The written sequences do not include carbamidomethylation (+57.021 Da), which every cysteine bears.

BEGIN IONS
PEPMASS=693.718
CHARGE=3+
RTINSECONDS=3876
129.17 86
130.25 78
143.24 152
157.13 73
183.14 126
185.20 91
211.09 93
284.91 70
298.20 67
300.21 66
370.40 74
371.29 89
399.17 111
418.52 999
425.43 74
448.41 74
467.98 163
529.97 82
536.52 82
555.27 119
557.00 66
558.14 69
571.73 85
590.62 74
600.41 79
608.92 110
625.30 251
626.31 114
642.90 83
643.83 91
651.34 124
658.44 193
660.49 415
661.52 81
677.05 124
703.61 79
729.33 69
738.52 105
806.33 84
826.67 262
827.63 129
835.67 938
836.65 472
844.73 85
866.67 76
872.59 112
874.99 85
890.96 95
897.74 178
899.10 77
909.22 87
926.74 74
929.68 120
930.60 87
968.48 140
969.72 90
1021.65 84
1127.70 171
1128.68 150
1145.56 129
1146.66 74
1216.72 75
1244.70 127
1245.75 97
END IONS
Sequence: RLFATAPDGESVPISLLHR
Probability: 99%
Molecular formula: C93H151N27O27
Calculated mass: 2078.1273 Da
Matched intensity: 54%
Bond coverage: 10 of 18
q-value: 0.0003
Assigned peaks:
mz,ion
425.43,y3+
625.30,y5+
738.52,y6+
835.67,y7+
418.52,y7++
1021.65,y9+
555.27,y16+++
660.49,b6+
872.59,b8+
929.68,b9+
529.97,b10++
1145.56,b11+
1244.70,b12+
1127.70,b11-H2O+
129.17,a1+
626.31,y5+ isotope
661.52,b6+ isotope
836.65,y7+ isotope
930.60,b9+ isotope
1128.68,b11-H2O+ isotope
1146.66,b11+ isotope
1245.75,b12+ isotope

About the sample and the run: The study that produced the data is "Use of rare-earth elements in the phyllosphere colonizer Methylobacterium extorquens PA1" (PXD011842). The sample was obtained from Methylorubrum extorquens PA1. Conditions of this sample: strain: PA1; material: bacterial cells. Digestion of the proteins employed trypsin. MS/MS on Orbitrap Fusion, fragmentation by HCD. Fragments were measured at unit resolution, so match them within 0.5 m/z.